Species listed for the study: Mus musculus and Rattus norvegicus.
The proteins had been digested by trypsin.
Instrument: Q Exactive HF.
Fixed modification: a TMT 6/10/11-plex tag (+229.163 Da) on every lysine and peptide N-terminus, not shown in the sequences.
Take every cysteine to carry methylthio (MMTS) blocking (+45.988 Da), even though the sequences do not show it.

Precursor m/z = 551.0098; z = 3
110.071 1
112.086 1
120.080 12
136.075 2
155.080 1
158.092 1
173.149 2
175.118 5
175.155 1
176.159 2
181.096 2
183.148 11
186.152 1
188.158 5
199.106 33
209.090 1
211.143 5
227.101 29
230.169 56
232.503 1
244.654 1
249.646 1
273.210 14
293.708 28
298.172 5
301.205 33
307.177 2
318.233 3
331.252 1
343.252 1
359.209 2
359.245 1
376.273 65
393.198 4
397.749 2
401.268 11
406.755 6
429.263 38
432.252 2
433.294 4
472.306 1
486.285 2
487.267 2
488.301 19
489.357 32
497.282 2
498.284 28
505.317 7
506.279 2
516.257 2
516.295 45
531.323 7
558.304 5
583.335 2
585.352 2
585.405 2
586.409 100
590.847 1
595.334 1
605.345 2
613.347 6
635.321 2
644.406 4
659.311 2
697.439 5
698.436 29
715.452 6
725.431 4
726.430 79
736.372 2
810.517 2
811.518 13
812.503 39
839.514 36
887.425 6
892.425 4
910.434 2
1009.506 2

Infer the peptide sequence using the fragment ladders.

Given a precursor m/z of 551.0098 and a charge of 3+, the neutral mass equals 1650.008 Da.

The y-ion series, read from the C-terminus, with a start of 19.018 (water plus a proton):
y1 376.273: +357.255 = K(+229.16)
y2 489.357: +113.084 = L/I
y3 586.409: +97.052 = P
y4 715.452: +129.043 = E
y5 812.503: +97.051 = P
The whole peptide (MH+) lies 838.51 above the last y ion, matching residues left unassigned

We read the b series from the N-terminus, starting from a proton (1.007):
b1 301.205: +300.198 = A with the terminal +229.16
b2 429.263: +128.058 = Q
b3 516.295: +87.032 = S
b4 613.347: +97.052 = P
b5 726.430: +113.083 = L/I
b6 839.514: +113.084 = L/I

Sequence matched: AQSPLLPEPLK (theoretical mass 1650.012 Da). Telling L from I takes more than these masses.

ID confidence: almost certain, 99%
Fragment assignments:
m/z 376.273: y(1)
m/z 489.357: y(2)
m/z 586.409: y(3)
m/z 293.708: y(3)²⁺
m/z 715.452: y(4)
m/z 812.503: y(5)
m/z 406.755: y(5)²⁺
m/z 301.205: b(1)
m/z 429.263: b(2)
m/z 516.295: b(3)
m/z 613.347: b(4)
m/z 726.430: b(5)
m/z 839.514: b(6)
m/z 359.245: y(1)-NH3
m/z 697.439: y(4)-H2O
m/z 397.749: y(5)-H2O²⁺
m/z 498.284: b(3)-H2O
m/z 595.334: b(4)-H2O
m/z 273.210: a(1)
m/z 401.268: a(2)
m/z 488.301: a(3)
m/z 585.352: a(4)
m/z 698.436: a(5)
m/z 811.518: a(6)
m/z 183.148: internal-PL-CO
m/z 199.106: internal-PE-CO
m/z 209.090: internal-PE-H2O
m/z 211.143: internal-PL
m/z 227.101: internal-PE
m/z 298.172: internal-SPL
m/z 230.169: cleaved tag